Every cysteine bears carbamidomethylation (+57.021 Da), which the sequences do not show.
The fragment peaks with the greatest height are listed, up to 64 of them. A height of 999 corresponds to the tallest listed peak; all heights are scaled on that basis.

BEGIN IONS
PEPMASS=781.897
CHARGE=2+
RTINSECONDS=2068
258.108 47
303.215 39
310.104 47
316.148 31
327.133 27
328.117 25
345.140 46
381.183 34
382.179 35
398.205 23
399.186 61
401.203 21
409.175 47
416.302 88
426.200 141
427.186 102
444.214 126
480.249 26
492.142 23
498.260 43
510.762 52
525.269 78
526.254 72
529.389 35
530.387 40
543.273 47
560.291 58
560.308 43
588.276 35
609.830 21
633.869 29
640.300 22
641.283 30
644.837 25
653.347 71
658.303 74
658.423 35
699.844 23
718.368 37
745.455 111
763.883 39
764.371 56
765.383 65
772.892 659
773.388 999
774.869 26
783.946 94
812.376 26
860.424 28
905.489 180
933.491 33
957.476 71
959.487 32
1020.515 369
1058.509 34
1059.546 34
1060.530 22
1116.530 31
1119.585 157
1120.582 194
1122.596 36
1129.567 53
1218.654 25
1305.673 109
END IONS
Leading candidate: QELATDCSEIIKR (prob. 99%)
PTMs: only the fixed ones
Formula: C64H111N19O24S
Bonds covered: 8 of 12
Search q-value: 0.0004
Precursor neutral mass: 1561.779 Da
Order taken from the database: Q1-E2, L3-T5, K12-R13
Assigned peaks:
- b2, 258.108
- y2, 303.215
- int(LATD), 401.203
- y3, 416.302
- int(DCSE), 492.142
- y8++, 510.762
- b5-H2O, 525.269
- b5-NH3, 526.254
- y4, 529.389
- b5, 543.273
- b6-H2O, 640.300
- b6-NH3, 641.283
- y11-NH3++, 644.837
- y11++, 653.347
- b6, 658.303
- y5, 658.423
- y6, 745.455
- parent-H2O++, 772.892
- parent-NH3++, 773.388
- y7, 905.489
- y8, 1020.515
- y11, 1305.673

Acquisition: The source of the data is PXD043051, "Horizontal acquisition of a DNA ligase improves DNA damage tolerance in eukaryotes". The biological material was derived from Adineta vaga. Recorded for this sample: material: whole animal soluble protein extract. Digestion enzyme: trypsin. The measurements were made on timsTOF Pro.